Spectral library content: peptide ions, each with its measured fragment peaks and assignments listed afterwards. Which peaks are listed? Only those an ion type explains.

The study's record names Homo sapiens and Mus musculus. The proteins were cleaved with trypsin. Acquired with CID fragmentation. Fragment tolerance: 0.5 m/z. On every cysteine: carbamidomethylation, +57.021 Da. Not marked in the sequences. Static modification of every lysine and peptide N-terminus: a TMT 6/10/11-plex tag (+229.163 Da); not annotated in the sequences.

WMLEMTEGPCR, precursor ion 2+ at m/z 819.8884
416.10	26	b1
417.15	3	b1+i
432.26	4	y3
471.26	15	y4-H2O
472.20	22	y4-NH3
473.24	6	y4-NH3+i
489.09	100	y4
490.27	11	y4+i
519.32	6	a2
547.23	22	b2
548.42	4	b2+i
660.19	16	b3
661.13	6	b3+i
719.48	11	y6
789.39	56	b4
790.57	7	b4+i
810.78	24	prec-H2O^2
850.21	32	y7
851.09	10	y7+i
961.32	3	y8-H2O
979.39	31	y8
980.57	6	y8+i
1092.41	24	y9
1093.26	9	y9+i
1132.43	27	b7-H2O
1133.51	13	b7-H2O+i
1150.42	72	b7
1151.32	11	b7+i
1207.64	22	b8
1223.71	53	y10
Chance of being right: 0.99